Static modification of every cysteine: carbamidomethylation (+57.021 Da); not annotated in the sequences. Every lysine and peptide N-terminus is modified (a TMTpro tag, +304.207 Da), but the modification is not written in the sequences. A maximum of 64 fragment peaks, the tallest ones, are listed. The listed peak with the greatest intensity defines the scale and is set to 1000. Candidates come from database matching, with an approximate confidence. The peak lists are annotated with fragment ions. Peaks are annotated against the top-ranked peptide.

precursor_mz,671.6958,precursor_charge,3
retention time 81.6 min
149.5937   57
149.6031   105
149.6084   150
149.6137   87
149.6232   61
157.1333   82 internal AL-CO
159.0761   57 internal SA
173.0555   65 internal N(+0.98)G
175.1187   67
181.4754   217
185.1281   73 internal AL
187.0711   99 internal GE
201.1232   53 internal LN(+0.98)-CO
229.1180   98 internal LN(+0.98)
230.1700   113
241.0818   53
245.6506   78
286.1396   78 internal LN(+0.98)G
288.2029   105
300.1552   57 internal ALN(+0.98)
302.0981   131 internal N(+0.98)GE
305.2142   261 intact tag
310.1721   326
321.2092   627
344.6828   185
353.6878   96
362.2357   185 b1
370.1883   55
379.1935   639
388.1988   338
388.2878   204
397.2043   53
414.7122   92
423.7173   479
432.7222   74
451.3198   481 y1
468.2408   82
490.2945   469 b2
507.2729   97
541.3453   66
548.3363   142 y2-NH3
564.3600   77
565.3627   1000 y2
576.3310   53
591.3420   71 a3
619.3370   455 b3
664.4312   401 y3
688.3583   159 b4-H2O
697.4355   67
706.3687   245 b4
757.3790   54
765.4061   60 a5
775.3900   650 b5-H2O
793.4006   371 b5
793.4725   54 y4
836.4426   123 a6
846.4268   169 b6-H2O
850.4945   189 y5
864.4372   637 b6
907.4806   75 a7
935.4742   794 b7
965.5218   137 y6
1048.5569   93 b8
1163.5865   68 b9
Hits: {"GQESSAALN(+0.98)GEVNK": "99%"}
Modified residues: deamidation on N9 | Molecular formula: C72[13C]14H143N19[15N]4O31 | Theoretical neutral mass: 2012.0671 Da | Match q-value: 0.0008

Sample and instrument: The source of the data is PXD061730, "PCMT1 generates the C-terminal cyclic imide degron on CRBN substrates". Organisms in this study: Homo sapiens and Mus musculus. Conditions of this sample: run type: fraction series; material: hippocampus; tmt channels: wild type and Crbn knockout mice (4 each); fraction: 10. Cleavage enzyme: trypsin. The spectra come from Orbitrap Eclipse, and fragmentation was by HCD.